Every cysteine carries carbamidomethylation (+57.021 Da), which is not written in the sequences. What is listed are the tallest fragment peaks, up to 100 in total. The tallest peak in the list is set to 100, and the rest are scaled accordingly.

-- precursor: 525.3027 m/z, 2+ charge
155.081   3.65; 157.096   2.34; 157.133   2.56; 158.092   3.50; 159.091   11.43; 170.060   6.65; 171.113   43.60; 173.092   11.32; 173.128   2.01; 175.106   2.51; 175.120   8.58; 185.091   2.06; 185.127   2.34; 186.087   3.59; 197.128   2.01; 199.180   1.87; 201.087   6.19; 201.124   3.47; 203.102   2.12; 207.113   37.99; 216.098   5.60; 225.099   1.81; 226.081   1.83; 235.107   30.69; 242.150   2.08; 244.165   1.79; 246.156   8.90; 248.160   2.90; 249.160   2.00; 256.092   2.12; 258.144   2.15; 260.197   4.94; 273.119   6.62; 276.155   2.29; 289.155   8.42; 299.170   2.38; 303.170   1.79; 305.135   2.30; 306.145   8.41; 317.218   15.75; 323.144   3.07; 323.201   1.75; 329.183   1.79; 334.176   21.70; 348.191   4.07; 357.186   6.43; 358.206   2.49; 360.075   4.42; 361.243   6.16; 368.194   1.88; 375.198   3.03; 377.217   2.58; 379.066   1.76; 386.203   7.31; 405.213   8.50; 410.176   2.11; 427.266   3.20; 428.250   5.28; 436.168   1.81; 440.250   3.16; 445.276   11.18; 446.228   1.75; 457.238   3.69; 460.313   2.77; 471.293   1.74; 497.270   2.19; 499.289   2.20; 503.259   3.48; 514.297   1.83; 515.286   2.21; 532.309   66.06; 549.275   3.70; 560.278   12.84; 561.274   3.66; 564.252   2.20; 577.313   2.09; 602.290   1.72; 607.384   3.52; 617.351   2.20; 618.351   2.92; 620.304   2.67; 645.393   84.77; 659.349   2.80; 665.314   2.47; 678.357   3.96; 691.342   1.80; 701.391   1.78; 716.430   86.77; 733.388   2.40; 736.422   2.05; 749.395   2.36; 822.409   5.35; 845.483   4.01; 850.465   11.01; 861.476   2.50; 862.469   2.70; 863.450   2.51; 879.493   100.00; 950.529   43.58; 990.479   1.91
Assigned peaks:
- 260.197: y2
- 317.218: y3
- 445.276: y4
- 532.309: y5
- 645.393: y6
- 323.201: y6^2+
- 716.430: y7
- 879.493: y8
- 440.250: y8^2+
- 950.529: y9
- 171.113: b2
- 334.176: b3
- 405.213: b4
- 733.388: b7
- 427.266: y4-H2O
- 428.250: y4-NH3
- 514.297: y5-H2O
- 515.286: y5-NH3
- 258.144: y5-NH3^2+
- 861.476: y8-H2O
- 862.469: y8-NH3
- 377.217: a4
- 157.133: internal-AI-CO
- 158.092: internal-QG-CO
- 173.128: internal-IS-CO
- 185.127: internal-AI
- 186.087: internal-QG
- 201.124: internal-IS
- 207.113: internal-AY-CO
- 216.098: internal-SQ
- 235.107: internal-AY
- 273.119: internal-SQG
- 299.170: internal-QGL
- 306.145: internal-AYA
- 329.183: internal-ISQ
- 348.191: internal-YAI
- 386.203: internal-ISQG
Likeliest peptide: VAYAISQGLK, favoured or VAYALSQGLK, outside chance

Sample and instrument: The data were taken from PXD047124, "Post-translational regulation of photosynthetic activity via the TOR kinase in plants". This sample is of Nicotiana benthamiana origin. Agroinfiltrated leaves; biotin-labelled proteins enriched on streptavidin beads, or GFP-fusions immunoprecipitated with anti-GFP nanobody beads; on-bead or S-trap trypsin digestion; C18 nanoLC, Q Exactive Plus positive mode, top-10 DDA. Sample details: material: leaf; treatment: biotin labelling; time: 2 h; extract: streptavidin enrichment of biotinylated proteins. Enzymatic digestion was performed using trypsin. Method used for fragmentation: HCD.